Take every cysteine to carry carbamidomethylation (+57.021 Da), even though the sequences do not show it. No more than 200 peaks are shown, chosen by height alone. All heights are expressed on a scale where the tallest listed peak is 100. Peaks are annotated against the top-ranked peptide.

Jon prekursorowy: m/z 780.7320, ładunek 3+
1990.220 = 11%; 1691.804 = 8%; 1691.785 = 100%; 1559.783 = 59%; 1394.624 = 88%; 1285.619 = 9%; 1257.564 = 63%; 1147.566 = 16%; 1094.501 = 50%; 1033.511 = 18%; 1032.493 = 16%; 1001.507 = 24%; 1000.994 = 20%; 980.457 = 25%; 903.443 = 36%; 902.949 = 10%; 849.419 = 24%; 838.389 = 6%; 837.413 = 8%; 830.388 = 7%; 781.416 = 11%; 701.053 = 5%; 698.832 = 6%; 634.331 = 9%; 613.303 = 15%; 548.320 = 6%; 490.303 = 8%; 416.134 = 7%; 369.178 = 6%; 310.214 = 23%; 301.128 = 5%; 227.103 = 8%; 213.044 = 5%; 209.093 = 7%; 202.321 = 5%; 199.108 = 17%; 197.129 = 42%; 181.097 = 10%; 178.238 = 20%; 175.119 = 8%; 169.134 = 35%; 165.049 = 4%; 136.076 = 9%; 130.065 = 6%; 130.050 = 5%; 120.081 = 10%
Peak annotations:
- y1 +R, 175.119
- y5, 634.331
- y8 +GGT, 849.419
- y9 +M, 980.457
- y10 +N, 1094.501
- y11 +Y, 1257.564
- y12 +H, 1394.624
- y15 +PTV, 1691.804
- y16^2 +L, 902.949
- y18^2 +PV, 1000.994
- b2 +EP, 227.103
- b2-H2O, 209.093
- a2, 199.108
- PV-CO internal, 169.134
- PV internal, 197.129
- HY internal, 301.128
- IPV internal, 310.214
- imm F, 120.081
- imm Y, 136.076
Sequences that fit:
  EPIPVLPTVHYNMGGTPTNFR - 0.99
Chemical formula: C106H162N28O30S
Precursor mass error: +0.4 ppm
Matched intensity: 52%
Backbone bonds with an ion: 11 of 20
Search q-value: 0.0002
Neutral mass: 2339.174 Da
Residues the ladder does not order: E1-P2, P4-V5, P7-V9, G14-T16, P17-F20

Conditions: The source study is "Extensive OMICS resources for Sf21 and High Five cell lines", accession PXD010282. The study's record names Spodoptera frugiperda and Trichoplusia ni. The sample: strain: High Five; material: cells; extract: tryptic peptides, high pH reversed-phase prefractionated; method: MaxQuant Andromeda peak list, HCD FTMS. The proteins underwent trypsin digestion. Peaks come from MaxQuant's processed lists, in which most multiply charged fragments are given as 1+.